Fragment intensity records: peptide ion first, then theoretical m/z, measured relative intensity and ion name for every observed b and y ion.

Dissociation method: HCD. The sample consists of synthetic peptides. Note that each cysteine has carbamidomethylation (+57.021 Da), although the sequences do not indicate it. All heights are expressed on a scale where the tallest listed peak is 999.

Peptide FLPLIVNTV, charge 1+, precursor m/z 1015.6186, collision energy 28
{219.134, 39} "y2"; {261.160, 165} "b2"; {333.177, 62} "y3"; {358.213, 372} "b3"
{432.245, 58} "y4"; {471.297, 999} "b4"; {545.329, 83} "y5"; {584.381, 824} "b5"
{658.413, 9} "y6"; {683.449, 498} "b6"; {755.466, 785} "y7"; {797.492, 82} "b7"
{868.550, 14} "y8"; {898.540, 93} "b8"

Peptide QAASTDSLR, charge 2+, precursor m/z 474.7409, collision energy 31
{175.119, 321} "y1"; {200.103, 243} "b2"; {271.140, 57} "b3"; {288.203, 68} "y2"
{296.158, 37} "y5 2+"; {339.674, 18} "y6 2+"; {375.235, 559} "y3"; {490.262, 592} "y4"
{591.310, 796} "y5"; {678.342, 954} "y6"; {749.379, 999} "y7"; {820.416, 206} "y8"

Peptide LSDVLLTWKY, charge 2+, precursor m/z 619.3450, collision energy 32
{182.081, 136} "y1"; {201.123, 458} "b2"; {310.176, 845} "y2"; {316.150, 999} "b3"
{415.219, 570} "b4"; {496.255, 434} "y3"; {528.303, 279} "b5"; {597.303, 598} "y4"
{641.387, 33} "b6"; {710.387, 610} "y5"; {742.435, 24} "b7"; {823.471, 506} "y6"
{922.540, 161} "y7"; {1037.567, 398} "y8"; {1124.599, 485} "y9"

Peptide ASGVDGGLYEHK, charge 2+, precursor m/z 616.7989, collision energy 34
{147.113, 146} "y1"; {159.076, 153} "b2"; {216.098, 166} "b3"; {284.172, 346} "y2"
{315.166, 75} "b4"; {402.206, 64} "y7 2+"; {413.214, 115} "y3"; {459.719, 112} "y8 2+"
{509.254, 73} "y9 2+"; {537.764, 112} "y10 2+"; {576.278, 213} "y4"; {581.280, 156} "y11 2+"
{657.320, 64} "b8"; {746.383, 177} "y6"; {803.405, 480} "y7"; {918.432, 999} "y8"
{1017.500, 83} "y9"; {1074.521, 189} "y10"